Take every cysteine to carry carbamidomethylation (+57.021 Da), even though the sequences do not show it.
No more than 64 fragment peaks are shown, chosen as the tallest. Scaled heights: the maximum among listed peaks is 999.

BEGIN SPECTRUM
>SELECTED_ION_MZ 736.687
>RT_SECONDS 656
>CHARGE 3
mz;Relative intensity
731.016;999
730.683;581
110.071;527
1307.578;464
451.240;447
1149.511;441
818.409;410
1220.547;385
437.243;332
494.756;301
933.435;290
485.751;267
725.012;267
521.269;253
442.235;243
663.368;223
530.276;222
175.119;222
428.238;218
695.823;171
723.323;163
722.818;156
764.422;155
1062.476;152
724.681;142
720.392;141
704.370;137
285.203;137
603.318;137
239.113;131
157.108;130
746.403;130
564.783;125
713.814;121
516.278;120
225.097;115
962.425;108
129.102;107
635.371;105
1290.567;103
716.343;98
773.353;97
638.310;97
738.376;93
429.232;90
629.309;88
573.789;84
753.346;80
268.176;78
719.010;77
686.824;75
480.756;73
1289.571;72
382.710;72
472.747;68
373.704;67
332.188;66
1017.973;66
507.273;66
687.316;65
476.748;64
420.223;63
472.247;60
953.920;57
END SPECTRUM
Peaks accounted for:
* 175.12 = y1
* 603.32 = y5
* 704.37 = y6
* 818.41 = y7
* 933.44 = y8
* 1062.48 = y9
* 1149.51 = y10
* 1220.55 = y11
* 1307.58 = y12
* 722.82 = y13^2
* 773.35 = y14^2
* 962.43 = y18^2
* 285.20 = b2
* 663.37 = b6
* 332.19 = b6^2
* 764.42 = b7
* 382.71 = b7^2
* 451.24 = b8^2
* 494.76 = b9^2
* 530.28 = b10^2
* 573.79 = b11^2
* 638.31 = b12^2
* 695.82 = b13^2
* 157.11 = y1-18
* 1289.57 = y12-18
* 1290.57 = y12-17
* 713.81 = y13-18^2
* 953.92 = y18-17^2
* 1017.97 = y19-17^2
* 268.18 = b2-17
* 746.40 = b7-18
* 373.70 = b7-18^2
* 442.24 = b8-18^2
* 485.75 = b9-18^2
* 521.27 = b10-18^2
* 564.78 = b11-18^2
* 629.31 = b12-18^2
* 686.82 = b13-18^2
* 687.32 = b13-17^2
* 635.37 = a6
* 730.68 = precursor-18^3
* 731.02 = precursor-17^3
* 225.10 = int SH
* 239.11 = int HT
* 110.07 = Imm-H
* 723.32 = y13^2 iso1
Proposed peptide: RKPGSHTHSASEDNTTNNVR
Estimated probability: 99%
Elemental formula: C87H142N34O34
Monoisotopic mass: 2207.0428 Da
Intensity explained: 82%
Bonds covered: 12 of 19
Order not fixed by the main ion series: R1-K2, P3-H6, T16-V19

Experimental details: Organism of origin: Homo sapiens. Sample conditions: run type: fraction series; strain: MHCC97H; material: cells; health: hepatocellular carcinoma; method: Q Exactive, data-dependent LC-MS/MS. The spectra were recorded with HCD fragmentation.